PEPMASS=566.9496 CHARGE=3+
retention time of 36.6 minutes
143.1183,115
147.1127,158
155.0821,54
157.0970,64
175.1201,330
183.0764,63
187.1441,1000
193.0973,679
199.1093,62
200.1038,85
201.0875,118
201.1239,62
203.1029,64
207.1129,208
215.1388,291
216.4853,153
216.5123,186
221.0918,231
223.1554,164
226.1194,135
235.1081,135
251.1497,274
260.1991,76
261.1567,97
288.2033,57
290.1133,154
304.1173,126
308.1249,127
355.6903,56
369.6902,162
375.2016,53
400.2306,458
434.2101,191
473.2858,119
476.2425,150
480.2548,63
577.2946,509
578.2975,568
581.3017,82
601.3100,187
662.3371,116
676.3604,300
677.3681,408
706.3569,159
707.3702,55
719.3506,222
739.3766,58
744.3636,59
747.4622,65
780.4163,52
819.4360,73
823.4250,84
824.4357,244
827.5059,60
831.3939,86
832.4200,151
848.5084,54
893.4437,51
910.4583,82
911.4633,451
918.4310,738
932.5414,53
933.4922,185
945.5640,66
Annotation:
| m/z | ion |
|---|---|
| 175.1201 | y1 |
| 369.6902 | b6^2+ |
| 400.2306 | y3 |
| 434.2101 | b7^2+ |
| 601.3100 | b5 |
| 662.3371 | y5 |
| 719.3506 | y6 |
| 832.4200 | y7 |
Best match: ARFPEHELGFDPQR - 99%
Molecular formula: C76H111N23O22
Share of listed intensity explained: 15%
Backbone bonds with an ion: 7 of 13
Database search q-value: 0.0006
Protein's organism: Bos taurus
Precursor neutral mass: 1697.827 Da
Order not shown by the fragments: A1-E5, F10-D11, P12-Q13
Another precursor seems to contribute: GYSFVTTAER/2 at m/z 565.78, with b2 221.0918, b3 308.1249, y3 375.2016, y5 577.2946, y6 676.3604

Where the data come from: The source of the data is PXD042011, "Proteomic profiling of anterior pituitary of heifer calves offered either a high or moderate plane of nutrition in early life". In terms of species, the sample is from Bos taurus. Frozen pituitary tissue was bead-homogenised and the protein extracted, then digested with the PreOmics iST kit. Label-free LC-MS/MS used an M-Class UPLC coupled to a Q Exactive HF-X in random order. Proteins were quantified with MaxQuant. Experimental condition: material: anterior pituitary; treatment: high plane of nutrition; time: 21 weeks of age. Enzyme used for proteolysis: trypsin. Precursors were fragmented using HCD.